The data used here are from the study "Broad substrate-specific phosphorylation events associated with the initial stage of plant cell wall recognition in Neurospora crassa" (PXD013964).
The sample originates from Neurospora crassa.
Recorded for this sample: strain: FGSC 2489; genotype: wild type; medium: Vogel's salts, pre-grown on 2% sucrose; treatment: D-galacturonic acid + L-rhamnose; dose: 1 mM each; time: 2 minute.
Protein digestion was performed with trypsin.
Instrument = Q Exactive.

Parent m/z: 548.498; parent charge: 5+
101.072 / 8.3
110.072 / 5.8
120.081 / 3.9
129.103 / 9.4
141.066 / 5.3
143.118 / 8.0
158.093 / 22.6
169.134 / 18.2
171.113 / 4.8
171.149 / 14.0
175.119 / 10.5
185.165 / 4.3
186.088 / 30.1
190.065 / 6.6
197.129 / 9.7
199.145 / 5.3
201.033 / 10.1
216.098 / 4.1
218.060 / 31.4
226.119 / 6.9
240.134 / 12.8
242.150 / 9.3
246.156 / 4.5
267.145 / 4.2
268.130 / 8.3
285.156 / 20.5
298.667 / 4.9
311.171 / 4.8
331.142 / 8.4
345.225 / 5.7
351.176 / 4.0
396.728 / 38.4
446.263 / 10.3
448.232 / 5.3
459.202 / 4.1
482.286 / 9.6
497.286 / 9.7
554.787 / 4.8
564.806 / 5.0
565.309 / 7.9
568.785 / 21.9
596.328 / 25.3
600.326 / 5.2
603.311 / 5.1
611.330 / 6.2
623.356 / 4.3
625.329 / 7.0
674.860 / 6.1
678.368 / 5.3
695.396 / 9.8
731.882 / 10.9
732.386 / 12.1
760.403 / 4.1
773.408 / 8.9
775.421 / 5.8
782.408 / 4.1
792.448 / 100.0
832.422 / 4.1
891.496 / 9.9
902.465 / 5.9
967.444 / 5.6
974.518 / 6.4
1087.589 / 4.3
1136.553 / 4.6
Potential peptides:
1) GC[Carbamidomethyl]IQISSRPHIVNTVNAVPVNHVAR | 0.99
Modified residues: carbamidomethylation on C2
Elemental formula: C117H196N40O34S
Share of listed intensity explained: 76%
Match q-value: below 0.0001
Neutral mass: 2737.454 Da
Fragment matches:
- Imm-Q, 101.072
- Imm-H, 110.072
- AV-CO internal, 143.118
- y1-NH3+, 158.093
- VP-CO internal, 169.134
- AV internal, 171.113
- y1+, 175.119
- NA internal, 186.088
- a2+, 190.065
- VP internal, 197.129
- NT internal, 216.098
- b2+, 218.060
- IQ internal, 242.150
- y2+, 246.156
- VNA internal, 285.156
- y5++, 298.667
- PVN internal, 311.171
- b3+, 331.142
- y3+, 345.225
- VNH internal, 351.176
- y7++, 396.728
- y8++, 446.263
- PVNH internal, 448.232
- b4+, 459.202
- y4+, 482.286
- y14+++, 497.286
- b10++, 568.785
- y5+, 596.328
- b11++, 625.329
- b12++, 674.860
- y6-NH3+, 678.368
- y6+, 695.396
- b13++, 731.882
- b13++ M+1, 732.386
- b14-H2O++, 773.408
- y7-NH3+, 775.421
- b14++, 782.408
- y7+, 792.448
- b10+, 1136.553